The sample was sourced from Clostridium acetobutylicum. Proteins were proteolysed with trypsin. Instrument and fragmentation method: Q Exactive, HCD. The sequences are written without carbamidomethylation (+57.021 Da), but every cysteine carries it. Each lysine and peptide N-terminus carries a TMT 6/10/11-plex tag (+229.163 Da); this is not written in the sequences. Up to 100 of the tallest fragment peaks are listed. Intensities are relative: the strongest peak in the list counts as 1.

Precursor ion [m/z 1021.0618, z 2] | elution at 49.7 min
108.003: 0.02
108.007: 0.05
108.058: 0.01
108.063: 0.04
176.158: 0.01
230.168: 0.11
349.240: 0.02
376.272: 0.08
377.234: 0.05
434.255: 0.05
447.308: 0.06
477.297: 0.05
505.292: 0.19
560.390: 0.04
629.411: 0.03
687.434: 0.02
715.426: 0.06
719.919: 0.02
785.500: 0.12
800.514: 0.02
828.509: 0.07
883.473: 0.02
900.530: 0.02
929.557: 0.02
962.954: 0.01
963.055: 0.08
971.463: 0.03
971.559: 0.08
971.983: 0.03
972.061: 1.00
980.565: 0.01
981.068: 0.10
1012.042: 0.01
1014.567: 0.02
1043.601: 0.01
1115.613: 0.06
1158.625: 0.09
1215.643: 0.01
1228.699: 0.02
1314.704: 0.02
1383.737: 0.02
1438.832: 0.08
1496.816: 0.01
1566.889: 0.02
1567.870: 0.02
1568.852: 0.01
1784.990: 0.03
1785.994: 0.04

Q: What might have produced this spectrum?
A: FGAPLITNDGVS(ph)IAK
Estimated probability: 0.99

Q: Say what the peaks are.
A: 376.272 (y(1)), 447.308 (y(2)), 560.390 (y(3)), 883.473 (y(6)), 377.234 (b(1)), 434.255 (b(2)), 505.292 (b(3)), 715.426 (b(5)), 828.509 (b(6)), 929.557 (b(7)), 1043.601 (b(8)), 1158.625 (b(9)), 1215.643 (b(10)), 1314.704 (b(11)), 629.411 (y(4)-H3PO4), 785.500 (y(6)-H3PO4), 900.530 (y(7)-H3PO4), 1014.567 (y(8)-H3PO4), 1115.613 (y(9)-H3PO4), 1228.699 (y(10)-H3PO4), 1438.832 (y(12)-H3PO4), 719.919 (y(12)-H3PO4++), 1566.889 (y(14)-H3PO4), 1383.737 (b(12)-H3PO4), 1496.816 (b(13)-H3PO4), 349.240 (a(1)), 477.297 (a(3)), 687.434 (a(5)), 800.514 (a(6)), 972.061 (p-H3PO4++), 1012.042 (p-H2O++), 230.168 (whole tag)